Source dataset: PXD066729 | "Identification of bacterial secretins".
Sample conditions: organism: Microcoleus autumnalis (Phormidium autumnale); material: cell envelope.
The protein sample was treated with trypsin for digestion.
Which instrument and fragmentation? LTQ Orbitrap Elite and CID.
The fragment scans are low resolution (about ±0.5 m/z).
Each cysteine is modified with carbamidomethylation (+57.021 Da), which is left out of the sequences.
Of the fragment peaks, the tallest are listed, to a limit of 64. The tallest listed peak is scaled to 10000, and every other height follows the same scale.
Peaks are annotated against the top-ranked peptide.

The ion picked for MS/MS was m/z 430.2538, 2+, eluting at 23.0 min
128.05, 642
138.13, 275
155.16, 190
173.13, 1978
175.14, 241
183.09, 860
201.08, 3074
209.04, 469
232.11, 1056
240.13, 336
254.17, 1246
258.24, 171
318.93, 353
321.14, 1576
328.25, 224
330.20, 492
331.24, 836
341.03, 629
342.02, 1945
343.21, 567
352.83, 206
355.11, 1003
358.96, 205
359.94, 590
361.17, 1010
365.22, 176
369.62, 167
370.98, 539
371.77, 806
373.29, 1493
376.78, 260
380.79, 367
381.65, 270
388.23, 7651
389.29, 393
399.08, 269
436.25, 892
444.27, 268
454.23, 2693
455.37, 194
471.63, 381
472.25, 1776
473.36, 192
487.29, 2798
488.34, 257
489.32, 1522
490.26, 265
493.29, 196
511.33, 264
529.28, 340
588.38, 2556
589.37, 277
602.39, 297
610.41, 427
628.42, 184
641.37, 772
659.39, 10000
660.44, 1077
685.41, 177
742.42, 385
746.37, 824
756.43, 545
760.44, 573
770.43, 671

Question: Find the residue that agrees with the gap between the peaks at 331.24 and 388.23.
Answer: The spacing of 56.99 matches glycine (G), whose residue mass is 57.02.

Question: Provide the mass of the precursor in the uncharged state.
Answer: The expression (m/z − 1.00728) × 2 evaluates to 858.493 Da.

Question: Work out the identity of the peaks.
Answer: y7 at 659.39, y4 at 388.23, b2 at 201.08, y5 at 487.29, b5-18 at 454.23, y6 at 588.38, a2 at 173.13, b5 at 472.25, y7-18^2 at 321.14, b4 at 373.29, b3-18 at 254.17, y7 13C at 660.44, y2 at 232.11, b4-18 at 355.11, b2-18 at 183.09, y3 at 331.24, y8-18^2 at 371.77, y7-18 at 641.37, y8 at 760.44, y7^2 at 330.20, b7-18 at 610.41, y4 13C at 389.29, y8-18 at 742.42, y8^2 at 380.79, b6 at 529.28, y6 13C at 589.37, a5 at 444.27, b6-18 at 511.33, y5 13C at 488.34, y1 at 175.14, b5-18 13C at 455.37, b5 13C at 473.36, b7 at 628.42, b8 at 685.41

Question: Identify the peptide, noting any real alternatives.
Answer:
- VTATVGVGR	0.99

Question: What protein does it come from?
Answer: Uncharacterized protein (MXAN_4181, Q1D4R7, Myxococcus xanthus), residues 337 to 345.

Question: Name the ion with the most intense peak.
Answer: The m/z 659.39 peak is y7, meaning the last 7 residues (ATVGVGR), charge 1+.

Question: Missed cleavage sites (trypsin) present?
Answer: It has none.